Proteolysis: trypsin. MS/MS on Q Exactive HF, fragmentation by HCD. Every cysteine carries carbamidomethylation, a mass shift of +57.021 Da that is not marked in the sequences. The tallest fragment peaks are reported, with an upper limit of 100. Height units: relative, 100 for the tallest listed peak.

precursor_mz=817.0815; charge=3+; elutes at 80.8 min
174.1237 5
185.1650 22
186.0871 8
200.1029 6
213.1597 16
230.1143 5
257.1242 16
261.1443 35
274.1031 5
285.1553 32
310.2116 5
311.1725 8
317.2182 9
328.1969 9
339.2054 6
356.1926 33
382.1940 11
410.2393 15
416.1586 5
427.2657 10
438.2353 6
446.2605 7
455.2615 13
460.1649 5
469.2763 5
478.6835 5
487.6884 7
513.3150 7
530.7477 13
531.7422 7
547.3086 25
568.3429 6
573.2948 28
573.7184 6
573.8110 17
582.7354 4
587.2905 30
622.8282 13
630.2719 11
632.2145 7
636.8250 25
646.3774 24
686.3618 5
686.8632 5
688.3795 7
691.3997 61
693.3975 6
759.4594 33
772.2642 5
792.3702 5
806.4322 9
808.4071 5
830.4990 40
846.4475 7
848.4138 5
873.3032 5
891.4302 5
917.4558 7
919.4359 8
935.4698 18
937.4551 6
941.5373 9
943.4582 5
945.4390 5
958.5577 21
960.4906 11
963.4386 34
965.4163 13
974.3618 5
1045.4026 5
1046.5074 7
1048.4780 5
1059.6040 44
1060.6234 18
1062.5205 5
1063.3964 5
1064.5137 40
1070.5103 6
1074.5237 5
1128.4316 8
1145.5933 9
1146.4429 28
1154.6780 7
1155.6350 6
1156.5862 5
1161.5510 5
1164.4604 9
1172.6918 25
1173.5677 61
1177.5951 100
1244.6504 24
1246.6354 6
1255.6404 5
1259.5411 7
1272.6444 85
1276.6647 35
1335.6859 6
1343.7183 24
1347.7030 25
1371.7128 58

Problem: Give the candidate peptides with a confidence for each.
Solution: TGDDAGDGTTTATILTQAIVTEGLK [0.99]

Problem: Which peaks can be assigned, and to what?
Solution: 274.10: b3, 317.22: y3, 446.26: y4, 460.16: b5, 547.31: y5, 632.21: b7, 646.38: y6, 759.46: y7, 830.50: y8, 941.54: y9-NH3, 958.56: y9, 974.36: b11-H2O, 1045.40: b12-H2O, 1059.60: y10, 1146.44: b13-H2O, 1154.68: y11-H2O, 1164.46: b13, 1172.69: y11, 1259.54: b14-H2O